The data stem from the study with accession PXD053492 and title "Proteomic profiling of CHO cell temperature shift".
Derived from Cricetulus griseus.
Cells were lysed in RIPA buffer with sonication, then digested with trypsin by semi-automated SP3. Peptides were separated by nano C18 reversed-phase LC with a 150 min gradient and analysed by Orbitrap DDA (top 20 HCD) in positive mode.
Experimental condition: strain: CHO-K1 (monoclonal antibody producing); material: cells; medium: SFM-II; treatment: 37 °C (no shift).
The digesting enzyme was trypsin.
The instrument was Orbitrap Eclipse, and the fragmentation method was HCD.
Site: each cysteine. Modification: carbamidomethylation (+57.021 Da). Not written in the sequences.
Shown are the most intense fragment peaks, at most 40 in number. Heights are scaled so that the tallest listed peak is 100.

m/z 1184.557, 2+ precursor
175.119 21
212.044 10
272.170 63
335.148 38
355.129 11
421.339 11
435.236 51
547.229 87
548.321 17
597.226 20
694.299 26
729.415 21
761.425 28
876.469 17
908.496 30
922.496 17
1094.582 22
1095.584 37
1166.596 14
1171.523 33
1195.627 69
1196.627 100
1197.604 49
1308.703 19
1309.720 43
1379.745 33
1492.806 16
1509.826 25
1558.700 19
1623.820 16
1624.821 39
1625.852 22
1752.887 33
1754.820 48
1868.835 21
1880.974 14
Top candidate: SLGIENPVCQVSNYLFPDCR
Estimated probability: 90%
Molecular formula: C102H158N28O33S2; Monoisotopic mass: 2367.0988 Da; Cleavages seen: 8 of 19; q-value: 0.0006; Observed mass: 2367.099 Da
Peak annotations: y1 at 175.119; y2 at 335.148; y4 at 547.229; y5 at 694.299; y9 at 1171.523; b11 at 1197.604; y12 at 1558.700; y14 at 1754.820; y15 at 1868.835